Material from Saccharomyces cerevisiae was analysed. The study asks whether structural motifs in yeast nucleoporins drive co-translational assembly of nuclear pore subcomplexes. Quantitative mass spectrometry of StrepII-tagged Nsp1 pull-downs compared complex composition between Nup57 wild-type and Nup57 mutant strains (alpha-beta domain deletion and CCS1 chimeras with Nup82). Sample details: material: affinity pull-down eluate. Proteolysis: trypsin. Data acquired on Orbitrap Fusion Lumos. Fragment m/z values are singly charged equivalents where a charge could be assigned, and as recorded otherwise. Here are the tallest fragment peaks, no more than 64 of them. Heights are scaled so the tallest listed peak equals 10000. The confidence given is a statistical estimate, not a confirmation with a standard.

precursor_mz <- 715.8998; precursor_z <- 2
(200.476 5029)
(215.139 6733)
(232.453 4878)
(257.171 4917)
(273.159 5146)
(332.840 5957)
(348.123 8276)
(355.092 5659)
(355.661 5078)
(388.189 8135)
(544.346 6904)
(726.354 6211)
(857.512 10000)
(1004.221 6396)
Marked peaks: y(5) = 544.346, y(8) = 857.512, b(3) = 348.123
Interpretation: TMDLLEALLLGNK (0.90)
Modifications: none
Molecular formula: C63H111N15O20S
Theoretical neutral mass: 1429.7851 Da
Explained intensity: 28%
Bonds covered: 3 of 12
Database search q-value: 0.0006
Protein match: HDA1 complex subunit 3 (HDA3, Q06623)
Location: 142-154
Organism: Saccharomyces cerevisiae
Residues whose order the peaks leave open: T1-D3, E6-L8, L9-K13